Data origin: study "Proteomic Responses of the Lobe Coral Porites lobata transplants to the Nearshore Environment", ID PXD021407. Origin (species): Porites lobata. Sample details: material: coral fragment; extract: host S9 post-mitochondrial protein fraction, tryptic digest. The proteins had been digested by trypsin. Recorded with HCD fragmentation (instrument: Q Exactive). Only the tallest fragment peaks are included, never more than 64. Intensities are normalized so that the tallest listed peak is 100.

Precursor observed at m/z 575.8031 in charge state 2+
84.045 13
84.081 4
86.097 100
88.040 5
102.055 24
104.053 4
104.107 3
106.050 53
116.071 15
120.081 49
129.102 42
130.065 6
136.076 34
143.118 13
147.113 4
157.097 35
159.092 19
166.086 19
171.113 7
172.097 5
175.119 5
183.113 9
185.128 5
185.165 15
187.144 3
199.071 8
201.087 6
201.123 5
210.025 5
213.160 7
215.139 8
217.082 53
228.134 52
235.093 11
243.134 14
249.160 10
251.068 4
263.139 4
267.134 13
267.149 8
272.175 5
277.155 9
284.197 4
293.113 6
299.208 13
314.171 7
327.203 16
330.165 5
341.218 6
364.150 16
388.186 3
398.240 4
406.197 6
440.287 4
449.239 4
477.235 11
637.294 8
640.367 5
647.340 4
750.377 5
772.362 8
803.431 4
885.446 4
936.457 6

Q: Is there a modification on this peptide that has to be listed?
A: The answer is no.

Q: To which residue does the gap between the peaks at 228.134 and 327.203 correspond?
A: Difference 99.069, in line with valine (V) (residue mass 99.068).

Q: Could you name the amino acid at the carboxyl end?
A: Serine (S)

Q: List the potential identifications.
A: GVAVIAEYLES
Probability: 99%

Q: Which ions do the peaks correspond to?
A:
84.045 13 imm E-H2O
84.081 4 unknown
86.097 100 imm L/I
88.040 5 y1-H2O
102.055 24 imm E
104.053 4 unknown
104.107 3 unknown
106.050 53 y1
116.071 15 unknown
120.081 49 unknown
129.102 42 a2
130.065 6 unknown
136.076 34 imm Y
143.118 13 int. VA-CO
147.113 4 unknown
157.097 35 b2
159.092 19 unknown
166.086 19 unknown
171.113 7 int. VA
172.097 5 unknown
175.119 5 unknown
183.113 9 unknown
185.128 5 int. IA
185.165 15 int. VI-CO
187.144 3 unknown
199.071 8 unknown
201.087 6 int. AE
201.123 5 unknown
210.025 5 unknown
213.160 7 int. VI
215.139 8 int. LE-CO
217.082 53 y2-H2O
228.134 52 b3
235.093 11 y2
243.134 14 int. LE
249.160 10 int. YL-CO
251.068 4 unknown
263.139 4 unknown
267.134 13 unknown
267.149 8 unknown
272.175 5 unknown
277.155 9 int. YL
284.197 4 int. AVI
293.113 6 int. EY
299.208 13 a4
314.171 7 int. IAE
327.203 16 b4
330.165 5 y3-H2O
341.218 6 unknown
364.150 16 int. AEY
388.186 3 int. EYL-H2O
398.240 4 unknown
406.197 6 int. EYL
440.287 4 b5
449.239 4 unknown
477.235 11 int. IAEY
637.294 8 unknown
640.367 5 b7
647.340 4 unknown
750.377 5 unknown
772.362 8 unknown
803.431 4 b8
885.446 4 unknown
936.457 6 unknown

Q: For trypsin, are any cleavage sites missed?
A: No, none.

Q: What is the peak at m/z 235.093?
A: m/z 235.093 corresponds to y2, i.e. the last 2 residues (ES), charge 1+.

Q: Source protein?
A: Profilin (PLOB_00014930, A0ABN8NEQ9), residues 127 to 137.

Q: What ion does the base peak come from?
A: m/z: 86.097 | Ion: imm L/I | Description: the immonium ion of leucine or isoleucine